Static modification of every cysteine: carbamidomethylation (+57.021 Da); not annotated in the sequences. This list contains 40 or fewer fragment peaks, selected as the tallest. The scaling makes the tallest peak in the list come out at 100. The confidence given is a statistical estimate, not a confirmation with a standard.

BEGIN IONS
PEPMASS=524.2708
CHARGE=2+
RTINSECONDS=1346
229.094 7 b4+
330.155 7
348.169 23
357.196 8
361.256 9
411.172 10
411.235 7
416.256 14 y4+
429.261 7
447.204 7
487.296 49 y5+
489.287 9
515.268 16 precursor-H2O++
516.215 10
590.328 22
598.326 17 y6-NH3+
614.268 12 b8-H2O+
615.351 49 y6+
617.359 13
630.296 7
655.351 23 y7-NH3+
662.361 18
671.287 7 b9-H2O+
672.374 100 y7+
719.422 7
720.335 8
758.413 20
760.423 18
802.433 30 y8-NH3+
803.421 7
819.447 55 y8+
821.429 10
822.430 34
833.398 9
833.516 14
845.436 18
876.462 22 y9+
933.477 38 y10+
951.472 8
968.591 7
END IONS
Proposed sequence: GGGGFGQAGAIR, 0.99
Chemical formula: C44H70N16O14 | Precursor mass error: +1.2 ppm | Observed mass: 1046.527 Da

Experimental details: The digest was prepared with trypsin. The mass spectrometer was timsTOF Pro.